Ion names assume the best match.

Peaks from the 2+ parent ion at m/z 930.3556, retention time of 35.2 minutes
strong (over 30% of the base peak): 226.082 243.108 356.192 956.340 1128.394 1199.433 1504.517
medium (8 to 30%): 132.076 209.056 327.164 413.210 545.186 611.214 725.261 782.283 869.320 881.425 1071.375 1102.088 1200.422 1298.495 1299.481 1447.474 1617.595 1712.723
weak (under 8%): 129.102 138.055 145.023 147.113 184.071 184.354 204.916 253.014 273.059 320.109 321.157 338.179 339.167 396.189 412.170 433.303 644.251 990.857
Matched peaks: y1 +K at 147.113, y5 at 611.214, y7 +GG at 725.261, y8 +G at 782.283, y9 +S at 869.320, y10 +S at 956.340, y11 +D at 1071.375, y12 +G at 1128.394, y13 +A at 1199.433, y14 +V at 1298.495, y15 +C[Methylthio] at 1447.474, y16 +G at 1504.517, y17 +L at 1617.595, b2 +NQ at 243.108, b3 +L at 356.192, b4 +G at 413.210, y1-H2O at 129.102, b2-NH3 at 226.082, b3-H2O at 338.179, b3-NH3 at 339.167, b4-NH3 at 396.189, b5-NH3 at 545.186, b6-NH3 at 644.251, int(LGC[Methylthio]) at 320.109
Top hit: NQLGC[Methylthio]VAGDSSGGGGC[Methylthio]EEK, 0.99
Formula: C69H114N22O30S4
Theoretical neutral mass: 1858.6954 Da
Mass error: +0.7 ppm
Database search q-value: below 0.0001
From protein: c-Myc-binding protein homolog (LOC103511242, A0A1S3D4M5)
Residues whose order the peaks leave open: N1-Q2, G15-E18

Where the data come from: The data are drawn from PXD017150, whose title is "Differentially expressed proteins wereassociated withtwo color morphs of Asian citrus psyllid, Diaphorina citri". The sample derives from Diaphorina citri. Whole psyllids cryoground, TCA/acetone precipitation, urea/TEAB resuspension, DTT reduction, MMTS alkylation, trypsin digestion, MCX SPE cleanup; LC-MS/MS on a Q Exactive. The protease here was trypsin. Mass spectrometer used: Q Exactive.